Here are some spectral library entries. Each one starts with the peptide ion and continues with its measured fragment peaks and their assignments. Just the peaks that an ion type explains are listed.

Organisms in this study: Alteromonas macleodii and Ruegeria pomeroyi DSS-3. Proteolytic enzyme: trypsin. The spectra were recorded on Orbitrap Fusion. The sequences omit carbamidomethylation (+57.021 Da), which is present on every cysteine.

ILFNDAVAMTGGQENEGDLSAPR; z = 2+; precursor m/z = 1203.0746
[175.1186,134] [y1]  [199.1803,156] [a2]  [227.1750,218] [b2]  [230.0764,74] [int ND]  [233.1646,21] [int LF-28]  [242.1492,46] [int AVA]  [255.1438,68] [y2-17]  [261.1596,50] [int LF]
[262.1181,78] [int FN]  [272.1714,383] [y2]  [286.1396,57] [int DAV]  [301.1137,193] [int NDA]  [343.2079,178] [y3]  [357.1751,37] [int DAVA]  [375.2023,82] [int LFN]  [377.1454,212] [int FND]
[400.1807,103] [int NDAV]  [430.2411,189] [y4]  [448.1818,130] [int FNDA]  [490.2280,116] [int LFND]  [543.3245,539] [y5]  [585.3022,43] [b5-18]  [586.2913,56] [b5-17]  [603.3165,66] [b5]
[646.3518,36] [a6]  [656.3353,33] [b6-18]  [657.3244,77] [b6-17]  [658.3533,64] [y6]  [674.3457,68] [b6]  [715.3702,237] [y7]  [756.3982,60] [b7-17]  [773.4163,39] [b7]
[827.4254,42] [b8-17]  [828.4293,43] [b8-17 isotope]  [958.4606,165] [y9]  [1087.4957,151] [y10]  [1215.5564,76] [y11]  [1272.5820,175] [y12]  [1312.5640,29] [y13-17]  [1329.6007,671] [y13]
[1412.6282,35] [y14-18]  [1413.6392,60] [y14-17]  [1430.6473,644] [y14]  [1543.6711,49] [y15-18]  [1561.6887,582] [y15]  [1614.7183,68] [y16-18]  [1615.7085,120] [y16-17]  [1632.7279,1000] [y16]
[1713.7992,20] [y17-18]  [1731.8003,299] [y17]  [1802.8394,139] [y18]  [1917.8384,61] [y19]  [2031.9147,44] [y20]
Match probability: 99%

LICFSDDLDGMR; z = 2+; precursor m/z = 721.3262
[158.0923,48] [y1-17]  [175.1188,333] [y1]  [199.1803,1000] [a2]  [203.0657,28] [int SD]  [227.1751,290] [b2]  [246.1270,25] [int IC-28]  [274.1233,70] [int IC]  [280.1111,646] [int CF-28]
[306.1594,29] [y2]  [308.1054,168] [int CF]  [318.0927,32] [int SDD]  [346.1537,30] [y3-17]  [363.1803,899] [y3]  [377.1263,32] [int CFS-18]  [387.2057,234] [b3]  [395.1379,83] [int CFS]
[461.1806,36] [y4-17]  [478.2077,148] [y4]  [510.1655,27] [int CFSD]  [591.2917,349] [y5]  [599.2346,68] [y10-18^2+]  [608.2474,37] [y10^2+]  [706.3178,335] [y6]  [821.3445,242] [y7]
[890.3630,49] [y8-18]  [908.3768,949] [y8]  [1037.4336,30] [y9-18]  [1038.4160,27] [y9-17]  [1055.4447,688] [y9]  [1197.4634,53] [y10-18]  [1198.4521,150] [y10-17]  [1215.4756,889] [y10]
[1328.5581,35] [y11]
Match probability: 99%

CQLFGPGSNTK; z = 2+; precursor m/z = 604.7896
[155.0813,36] [int GP]  [212.1028,20] [int GPG]  [214.1542,18] [int QL-28]  [230.1496,20] [y2-18]  [242.1129,24] [int PGS]  [242.1502,17] [int QL]  [248.1603,62] [y2]  [261.1009,42] [a2]
[271.0854,98] [b2-18]  [272.0691,219] [b2-17]  [289.0960,1000] [b2]  [299.1345,18] [int GPGS]  [302.1576,28] [y6^2+]  [345.1765,32] [y3-17]  [356.1546,54] [int PGSN]  [362.2025,116] [y3]
[374.1849,56] [a3]  [384.1697,50] [b3-18]  [385.1529,91] [b3-17]  [402.1800,400] [b3]  [432.2090,18] [y4-17]  [449.2350,83] [y4]  [457.2043,21] [int PGSNT]  [506.2568,48] [y5]
[515.7708,19] [y10-18^2+]  [585.2988,52] [y6-18]  [586.2873,61] [y6-17]  [595.7853,34] [parent-18^2+]  [642.3193,87] [y7-18]  [643.3062,87] [y7-17]  [660.3300,734] [y7]  [789.3885,54] [y8-18]
[807.3983,533] [y8]  [902.4766,38] [y9-18]  [920.4855,329] [y9]  [1031.5154,47] [y10-17]
Match probability: 99%

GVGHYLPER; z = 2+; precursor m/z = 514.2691
[157.0971,91] [b2]  [157.1086,26] [y1-18]  [158.0921,66] [y1-17]  [175.1189,663] [y1]  [214.1185,26] [b3]  [287.1344,34] [y2-17]  [294.1562,26] [int VGH]  [304.1609,26] [y2]
[323.1823,220] [a4]  [340.1867,20] [int LPE]  [351.1768,115] [b4]  [358.1507,187] [int GHY]  [383.2040,24] [y3-18]  [384.1875,219] [y3-17]  [401.2142,424] [y3]  [407.7139,258] [y6^2+]
[436.2256,159] [y7^2+]  [471.2338,46] [int GHYL]  [497.2675,83] [y4-17]  [599.3337,43] [a6]  [627.3226,59] [b6]  [677.3610,1000] [y5]  [814.4194,82] [y6]  [871.4403,242] [y7]
Match probability: 99%

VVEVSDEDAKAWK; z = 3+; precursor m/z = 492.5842
[159.0917,77] [imm(W)]  [171.1491,1000] [a2]  [199.1441,328] [b2]  [302.1839,29] [y5^2+]  [314.0981,21] [int SDE-18]  [316.1673,27] [y2-17]  [328.1853,73] [b3]  [332.1086,58] [int SDE]
[333.1918,139] [y2]  [360.1034,53] [int DED]  [386.2051,50] [int DAKA]  [404.2293,180] [y3]  [415.2147,69] [y7-18^2+]  [424.2190,48] [y7^2+]  [447.1354,73] [int SDED]  [481.7328,71] [y8^2+]
[516.2446,35] [y9-18^2+]  [525.2487,236] [y9^2+]  [532.3257,85] [y4]  [572.2842,26] [b11^2+]  [574.7832,72] [y10^2+]  [603.3633,140] [y5]  [630.2952,126] [y11-18^2+]  [639.3081,36] [y11^2+]
[829.4208,47] [y7-18]  [847.4305,144] [y7]  [962.4571,130] [y8]  [1031.4812,32] [y9-18]  [1049.4897,442] [y9]  [1148.5575,59] [y10]
Match probability: 99%